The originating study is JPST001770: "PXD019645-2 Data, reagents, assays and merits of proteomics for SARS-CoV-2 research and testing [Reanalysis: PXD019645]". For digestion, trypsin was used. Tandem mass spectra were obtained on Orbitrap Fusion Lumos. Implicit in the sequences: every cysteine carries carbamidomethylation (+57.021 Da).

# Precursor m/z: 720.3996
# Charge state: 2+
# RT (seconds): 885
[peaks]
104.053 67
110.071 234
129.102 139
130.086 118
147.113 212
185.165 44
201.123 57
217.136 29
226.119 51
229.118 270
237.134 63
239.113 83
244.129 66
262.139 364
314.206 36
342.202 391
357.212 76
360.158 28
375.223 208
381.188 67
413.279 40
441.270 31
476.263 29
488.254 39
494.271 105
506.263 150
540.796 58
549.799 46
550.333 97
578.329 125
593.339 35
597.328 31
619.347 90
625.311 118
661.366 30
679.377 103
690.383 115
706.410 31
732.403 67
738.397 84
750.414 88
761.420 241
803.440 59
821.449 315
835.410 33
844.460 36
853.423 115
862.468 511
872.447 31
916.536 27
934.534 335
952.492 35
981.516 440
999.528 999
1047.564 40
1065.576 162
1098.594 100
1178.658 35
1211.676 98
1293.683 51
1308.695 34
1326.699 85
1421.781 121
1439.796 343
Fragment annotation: y1+ 147.113 | y2+ 262.139 | y3+ 375.223 | y4+ 506.263 | y5+ 619.347 | y6+ 690.383 | y7+ 761.420 | y8+ 862.468 | y9+ 999.528 | y10+ 1098.594 | y10++ 549.799 | y11+ 1211.676 | y12+ 1326.699 | b2+ 229.118 | b3+ 342.202 | b4+ 441.270 | b5+ 578.329 | b6+ 679.377 | b7+ 750.414 | b8+ 821.449 | b9+ 934.534 | b10+ 1065.576 | b11+ 1178.658 | b12+ 1293.683 | y1-H2O+ 129.102 | y1-NH3+ 130.086 | y2-H2O+ 244.129 | y3-H2O+ 357.212 | y4-H2O+ 488.254 | y8-H2O+ 844.460 | y9-H2O+ 981.516 | y10-H2O++ 540.796 | y12-H2O+ 1308.695 | b6-H2O+ 661.366 | b7-H2O+ 732.403 | b8-H2O+ 803.440 | b10-H2O+ 1047.564 | a2+ 201.123 | a3+ 314.206 | a5+ 550.333 | prec+ 1439.796 | int(VH) 237.134 | int(HT) 239.113 | int(MLD) 360.158 | int(HTAA) 381.188 | Imm-M 104.053 | Imm-H 110.071
Peptide matches:
#1 LDLVHTAALMLDK 0.99
Calculated monoisotopic mass: 1438.7854 Da
Precursor error: -0.5 ppm
Intensity explained: 89%
Cleavages seen: 12 of 12
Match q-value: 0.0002
Precursor neutral mass: 1438.785 Da
Order taken from the database: none